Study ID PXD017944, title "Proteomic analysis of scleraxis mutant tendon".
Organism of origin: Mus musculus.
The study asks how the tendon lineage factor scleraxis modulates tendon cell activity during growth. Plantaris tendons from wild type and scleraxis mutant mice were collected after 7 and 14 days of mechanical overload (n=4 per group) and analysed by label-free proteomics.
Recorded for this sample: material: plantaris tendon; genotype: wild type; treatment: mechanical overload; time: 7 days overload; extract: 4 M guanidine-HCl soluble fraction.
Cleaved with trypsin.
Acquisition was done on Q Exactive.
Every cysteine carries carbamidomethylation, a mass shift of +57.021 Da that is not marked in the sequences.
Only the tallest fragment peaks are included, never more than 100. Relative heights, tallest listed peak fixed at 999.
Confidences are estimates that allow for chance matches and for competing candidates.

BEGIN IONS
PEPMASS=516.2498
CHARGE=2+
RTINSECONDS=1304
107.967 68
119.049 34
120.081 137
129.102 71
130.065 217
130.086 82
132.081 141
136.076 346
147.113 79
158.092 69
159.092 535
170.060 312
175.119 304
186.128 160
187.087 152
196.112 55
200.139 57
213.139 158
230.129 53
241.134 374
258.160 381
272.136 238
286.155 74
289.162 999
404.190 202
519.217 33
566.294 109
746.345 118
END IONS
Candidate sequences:
#1 WVNLDN(+0.98)NR: very strong, 98%
Modifications: deamidation on N6
Formula: C44H66N14O15
Calculated monoisotopic mass: 1030.4832 Da
Cleavages seen: 5 of 7
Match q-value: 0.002
Measured neutral mass: 1030.485 Da
Peak identities: y(2) 289.162, imm. W 159.092, a(2) 258.160, y(1) 175.119, y(2)-NH3 272.136, y(3) 404.190, y(6) 746.345, b(2) 286.155, y(1)-NH3 158.092, y(4) 519.217